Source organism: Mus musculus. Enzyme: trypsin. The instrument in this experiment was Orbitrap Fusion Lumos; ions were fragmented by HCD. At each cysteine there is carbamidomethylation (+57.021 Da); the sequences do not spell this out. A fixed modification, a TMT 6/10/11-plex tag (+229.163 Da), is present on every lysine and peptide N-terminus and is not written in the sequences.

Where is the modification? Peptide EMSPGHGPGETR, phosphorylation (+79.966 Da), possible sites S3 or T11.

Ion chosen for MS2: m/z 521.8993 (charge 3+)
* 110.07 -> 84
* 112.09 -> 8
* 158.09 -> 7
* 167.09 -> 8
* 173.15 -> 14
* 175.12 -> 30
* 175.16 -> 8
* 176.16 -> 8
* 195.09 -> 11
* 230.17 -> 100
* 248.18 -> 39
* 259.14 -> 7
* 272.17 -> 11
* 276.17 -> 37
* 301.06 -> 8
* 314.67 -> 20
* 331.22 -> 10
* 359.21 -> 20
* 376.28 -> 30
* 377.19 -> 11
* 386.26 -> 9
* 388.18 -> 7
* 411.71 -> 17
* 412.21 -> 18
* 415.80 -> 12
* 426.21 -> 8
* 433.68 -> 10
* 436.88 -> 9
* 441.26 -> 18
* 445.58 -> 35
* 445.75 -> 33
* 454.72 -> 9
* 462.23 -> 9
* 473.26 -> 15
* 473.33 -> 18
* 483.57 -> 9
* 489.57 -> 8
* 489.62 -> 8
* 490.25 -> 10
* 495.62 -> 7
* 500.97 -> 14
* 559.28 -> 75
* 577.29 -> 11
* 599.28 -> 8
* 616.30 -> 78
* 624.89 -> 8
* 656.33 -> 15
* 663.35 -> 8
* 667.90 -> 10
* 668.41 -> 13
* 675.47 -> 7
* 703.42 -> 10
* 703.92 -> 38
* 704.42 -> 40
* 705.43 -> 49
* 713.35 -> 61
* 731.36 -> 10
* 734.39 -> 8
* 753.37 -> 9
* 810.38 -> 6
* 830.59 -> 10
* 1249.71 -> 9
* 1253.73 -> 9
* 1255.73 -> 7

The ion evidence from y2 at 276.17, y7^2 at 377.19 and y6 at 616.30 matches a modified S3 and not a modification on T11. S3 is the site: EMS(ph)PGHGPGETR.

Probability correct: 99%
Annotated peaks: intact tag at 230.17 | Imm-H at 110.07 | y6 at 616.30 | y5 at 559.28 | b5-H3PO4 at 713.35 | y2 at 276.17 | y1 at 175.12 | b1 at 359.21 | b4-H3PO4 at 656.33 | y7^2 at 377.19 | a1 at 331.22 | b2 at 490.25 | y7 at 753.37 | y4 at 462.23 | y6-NH3 at 599.28 | Imm-R-NH3 at 112.09 | y1-NH3 at 158.09 | y2-NH3 at 259.14 | y3-NH3 at 388.18 | y8 at 810.38